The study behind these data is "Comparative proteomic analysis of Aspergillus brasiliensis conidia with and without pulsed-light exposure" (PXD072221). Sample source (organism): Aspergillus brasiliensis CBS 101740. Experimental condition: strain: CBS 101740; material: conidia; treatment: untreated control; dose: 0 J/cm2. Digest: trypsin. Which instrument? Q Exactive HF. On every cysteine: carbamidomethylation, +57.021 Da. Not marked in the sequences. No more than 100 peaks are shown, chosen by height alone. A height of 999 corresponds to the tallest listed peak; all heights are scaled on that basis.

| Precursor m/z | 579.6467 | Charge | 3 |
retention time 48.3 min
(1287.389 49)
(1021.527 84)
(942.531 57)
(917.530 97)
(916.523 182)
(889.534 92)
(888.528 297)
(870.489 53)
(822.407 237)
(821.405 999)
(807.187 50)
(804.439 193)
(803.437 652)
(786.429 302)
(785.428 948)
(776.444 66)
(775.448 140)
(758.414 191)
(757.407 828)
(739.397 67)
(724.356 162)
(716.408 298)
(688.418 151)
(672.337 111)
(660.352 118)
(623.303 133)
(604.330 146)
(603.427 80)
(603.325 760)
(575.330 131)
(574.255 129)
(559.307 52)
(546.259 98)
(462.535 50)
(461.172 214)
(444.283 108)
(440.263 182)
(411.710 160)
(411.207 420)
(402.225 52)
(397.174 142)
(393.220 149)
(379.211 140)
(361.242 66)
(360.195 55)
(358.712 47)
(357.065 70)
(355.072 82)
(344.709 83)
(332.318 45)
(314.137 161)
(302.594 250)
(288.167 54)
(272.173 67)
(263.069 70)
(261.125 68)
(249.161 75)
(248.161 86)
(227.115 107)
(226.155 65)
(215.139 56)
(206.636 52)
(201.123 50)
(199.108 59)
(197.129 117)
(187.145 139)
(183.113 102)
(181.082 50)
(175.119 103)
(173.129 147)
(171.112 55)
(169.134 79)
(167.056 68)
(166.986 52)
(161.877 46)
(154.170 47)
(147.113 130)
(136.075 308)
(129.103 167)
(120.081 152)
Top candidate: SRPVYISLPTDM[Oxidation]ITK, probability 0.99
Theoretical neutral mass: 1735.9179 Da | Share of listed intensity explained: 83% | Backbone bonds with an ion: 10 of 14 | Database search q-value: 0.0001 | From protein: Pyruvate decarboxylase (ASPBRDRAFT_116396, A0A1L9UWP5) | Taxon: Aspergillus brasiliensis | Neutral mass: 1735.918 Da | Order taken from the database: S1-V4, D11-M12
Ions assigned: 129.103 is y1-H2O+ | 136.075 is imm Y | 147.113 is y1+ | 169.134 is int PV-CO | 171.112 is int PT-CO | 173.129 is int IS-CO | 183.113 is int IS-H2O | 187.145 is int IT-CO | 197.129 is int PV | 199.108 is int PT | 201.123 is int IS | 215.139 is int IT | 227.115 is b2-NH3+ | 248.161 is y2+ | 261.125 is int M[Oxidation]I | 263.069 is int DM[Oxidation] | 314.137 is int PTD | 358.712 is b6++ | 361.242 is y3+ | 379.211 is y7-CH4SO++ | 393.220 is b7-H2O++ | 402.225 is b7++ | 411.207 is y7++ | 411.710 is y7++ 13C | 440.263 is b4+ | 444.283 is y4-CH4SO+ | 461.172 is int PTDM[Oxidation] | 559.307 is y5-CH4SO+ | 574.255 is int PTDM[Oxidation]I | 575.330 is a5+ | 603.325 is b5+ | 604.330 is b5+ 13C | 623.303 is y5+ | 660.352 is y6-CH4SO+ | 688.418 is a6+ | 716.408 is b6+ | 724.356 is y6+ | 757.407 is y7-CH4SO+ | 758.414 is y7-CH4SO+ 13C | 775.448 is a7+ | 785.428 is b7-H2O+ | 786.429 is b7-H2O+ 13C | 803.437 is b7+ | 804.439 is b7+ 13C | 821.405 is y7+ | 822.407 is y7+ 13C | 870.489 is y8-CH4SO+ | 888.528 is a8+ | 889.534 is a8+ 13C | 916.523 is b8+ | 917.530 is b8+ 13C | 1021.527 is y9+